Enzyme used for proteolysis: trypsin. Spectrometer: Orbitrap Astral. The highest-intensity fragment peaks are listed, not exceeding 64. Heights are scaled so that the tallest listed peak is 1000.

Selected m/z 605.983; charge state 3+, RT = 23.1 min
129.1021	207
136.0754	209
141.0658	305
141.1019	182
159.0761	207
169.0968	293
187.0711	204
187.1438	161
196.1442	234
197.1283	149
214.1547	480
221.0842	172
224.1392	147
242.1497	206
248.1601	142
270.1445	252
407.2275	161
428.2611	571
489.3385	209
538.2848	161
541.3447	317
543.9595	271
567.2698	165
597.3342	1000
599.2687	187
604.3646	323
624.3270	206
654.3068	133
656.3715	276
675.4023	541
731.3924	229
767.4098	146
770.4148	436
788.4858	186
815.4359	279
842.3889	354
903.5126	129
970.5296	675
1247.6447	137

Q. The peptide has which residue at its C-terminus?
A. K (lysine).

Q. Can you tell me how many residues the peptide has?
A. 17 amino acid residues.

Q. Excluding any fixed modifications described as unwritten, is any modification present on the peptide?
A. No, there is none to report.

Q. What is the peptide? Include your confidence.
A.
#1 ADPATISEQDIADLKTK, probability 99%

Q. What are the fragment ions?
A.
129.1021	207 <y1-18>
136.0754	209 <none>
141.0658	305 <none>
141.1019	182 <none>
159.0761	207 <a2>
169.0968	293 <none>
187.0711	204 <b2>
187.1438	161 <none>
196.1442	234 <none>
197.1283	149 <none>
214.1547	480 <none>
221.0842	172 <none>
224.1392	147 <none>
242.1497	206 <none>
248.1601	142 <y2>
270.1445	252 <internal-PAT>
407.2275	161 <none>
428.2611	571 <none>
489.3385	209 <y4>
538.2848	161 <none>
541.3447	317 <none>
543.9595	271 <y15(3+)>
567.2698	165 <none>
597.3342	1000 <none>
599.2687	187 <none>
604.3646	323 <y5>
624.3270	206 <y11(2+)>
654.3068	133 <none>
656.3715	276 <none>
675.4023	541 <y6>
731.3924	229 <y13(2+)>
767.4098	146 <none>
770.4148	436 <none>
788.4858	186 <y7>
815.4359	279 <y15(2+)>
842.3889	354 <none>
903.5126	129 <y8>
970.5296	675 <none>
1247.6447	137 <y11>